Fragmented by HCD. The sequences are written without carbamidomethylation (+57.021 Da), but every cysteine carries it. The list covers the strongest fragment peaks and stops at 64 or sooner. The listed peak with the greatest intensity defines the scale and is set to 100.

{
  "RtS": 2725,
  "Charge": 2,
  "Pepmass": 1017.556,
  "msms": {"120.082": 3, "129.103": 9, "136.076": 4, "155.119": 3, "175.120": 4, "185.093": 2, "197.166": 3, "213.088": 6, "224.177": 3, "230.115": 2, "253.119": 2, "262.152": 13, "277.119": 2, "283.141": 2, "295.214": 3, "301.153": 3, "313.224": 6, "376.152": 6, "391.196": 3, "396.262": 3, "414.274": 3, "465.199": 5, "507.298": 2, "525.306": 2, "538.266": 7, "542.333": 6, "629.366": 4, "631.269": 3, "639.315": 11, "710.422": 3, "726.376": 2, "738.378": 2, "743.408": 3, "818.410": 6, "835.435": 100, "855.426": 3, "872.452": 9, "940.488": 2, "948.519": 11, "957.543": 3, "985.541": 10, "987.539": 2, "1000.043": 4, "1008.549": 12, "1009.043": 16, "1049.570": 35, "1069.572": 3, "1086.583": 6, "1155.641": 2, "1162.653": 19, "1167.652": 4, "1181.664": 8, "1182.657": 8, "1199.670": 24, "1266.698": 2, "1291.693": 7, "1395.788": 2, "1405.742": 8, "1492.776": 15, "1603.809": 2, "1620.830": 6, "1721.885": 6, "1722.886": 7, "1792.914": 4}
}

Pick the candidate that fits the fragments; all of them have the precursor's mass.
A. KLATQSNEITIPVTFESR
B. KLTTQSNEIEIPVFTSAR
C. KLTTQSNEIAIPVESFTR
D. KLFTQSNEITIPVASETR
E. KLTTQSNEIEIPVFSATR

A fits best.

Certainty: 99%
Ions assigned:
m/z 120.082: Imm-F
m/z 175.120: y1
m/z 224.177: b2-18
m/z 230.115: int TQ
m/z 262.152: y2
m/z 277.119: int FE
m/z 283.141: int ATQ-18
m/z 295.214: b3-18
m/z 301.153: int ATQ
m/z 313.224: b3
m/z 391.196: y3
m/z 396.262: b4-18
m/z 414.274: b4
m/z 465.199: int TFES
m/z 525.306: b5-17
m/z 538.266: y4
m/z 542.333: b5
m/z 629.366: b6
m/z 639.315: y5
m/z 726.376: b7-17
m/z 738.378: y6
m/z 743.408: b7
m/z 818.410: y7-17
m/z 835.435: y7
m/z 855.426: b8-17
m/z 872.452: b8
m/z 948.519: y8
m/z 957.543: a9
m/z 985.541: b9
m/z 1008.549: precursor-18^2
m/z 1009.043: precursor-17^2
m/z 1049.570: y9
m/z 1086.583: b10
m/z 1162.653: y10
m/z 1181.664: b11-18
m/z 1199.670: b11
m/z 1291.693: y11
m/z 1395.788: b13
m/z 1405.742: y12
m/z 1492.776: y13
m/z 1603.809: y14-17
m/z 1620.830: y14
m/z 1721.885: y15
m/z 1722.886: y15 13C
m/z 1792.914: y16